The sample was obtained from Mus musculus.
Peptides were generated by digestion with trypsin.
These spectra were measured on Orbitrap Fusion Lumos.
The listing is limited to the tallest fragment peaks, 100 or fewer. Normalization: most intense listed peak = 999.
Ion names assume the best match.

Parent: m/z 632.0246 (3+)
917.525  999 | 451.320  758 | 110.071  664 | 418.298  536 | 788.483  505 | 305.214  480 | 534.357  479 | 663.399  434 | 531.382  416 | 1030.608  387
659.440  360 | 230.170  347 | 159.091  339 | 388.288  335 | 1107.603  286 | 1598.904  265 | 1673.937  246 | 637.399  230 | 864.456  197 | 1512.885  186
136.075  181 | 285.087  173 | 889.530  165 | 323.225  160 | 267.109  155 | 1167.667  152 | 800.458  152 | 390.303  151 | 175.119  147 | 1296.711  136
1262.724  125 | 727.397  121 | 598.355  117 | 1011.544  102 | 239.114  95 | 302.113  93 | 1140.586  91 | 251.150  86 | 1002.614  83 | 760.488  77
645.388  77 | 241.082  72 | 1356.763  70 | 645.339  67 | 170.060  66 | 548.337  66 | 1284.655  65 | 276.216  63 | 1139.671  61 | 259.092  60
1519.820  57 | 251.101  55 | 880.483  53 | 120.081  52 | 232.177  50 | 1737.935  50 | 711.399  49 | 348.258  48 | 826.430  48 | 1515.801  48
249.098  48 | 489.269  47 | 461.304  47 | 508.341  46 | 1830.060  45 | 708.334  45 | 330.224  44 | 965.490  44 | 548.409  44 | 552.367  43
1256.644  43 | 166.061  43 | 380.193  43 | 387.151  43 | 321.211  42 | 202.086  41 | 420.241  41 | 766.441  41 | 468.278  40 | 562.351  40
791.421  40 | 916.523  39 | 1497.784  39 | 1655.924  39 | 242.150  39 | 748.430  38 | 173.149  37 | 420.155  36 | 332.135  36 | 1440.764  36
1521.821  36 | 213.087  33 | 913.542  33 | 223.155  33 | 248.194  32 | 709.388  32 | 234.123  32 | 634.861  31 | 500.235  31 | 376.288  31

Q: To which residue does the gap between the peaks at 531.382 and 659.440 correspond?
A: The residue matching the gap of 128.058 is glutamine (Q), residue mass 128.059.

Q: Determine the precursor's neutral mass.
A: The expression (m/z − 1.00728) × 3 evaluates to 1893.052 Da.

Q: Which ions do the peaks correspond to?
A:
451.320	y1
598.355	y2
727.397	y3
864.456	y4
489.269	y5++
418.298	b1
531.382	b2
659.440	b3
788.483	b4
917.525	b5
1030.608	b6
1167.667	b7
1296.711	b8
534.357	y2-CH4SO
663.399	y3-CH4SO
709.388	y3-H2O
800.458	y4-CH4SO
913.542	y5-CH4SO
390.303	a1
760.488	a4
889.530	a5
1002.614	a6
1139.671	a7
223.155	internal IH-CO
239.114	internal HE-CO
241.082	internal EE-H2O
242.150	internal LQ
249.098	internal HE-H2O
251.150	internal IH
259.092	internal EE
267.109	internal HE
380.193	internal EIH
387.151	internal QEE
500.235	internal LQEE
110.071	imm. H
305.214	tag ion

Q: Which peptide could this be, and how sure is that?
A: [TMTpro]-LLQEEIHEM[Oxidation]K[TMTpro]
Estimated confidence: confident

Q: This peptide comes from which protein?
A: Isoform 2 of Inhibitor of nuclear factor kappa-B kinase-interacting protein (Ikbip, Q9DBZ1-2), residues 118 to 127.

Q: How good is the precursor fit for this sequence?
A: The calculated value is m/z 632.0248, and the resulting error is -0.4 ppm.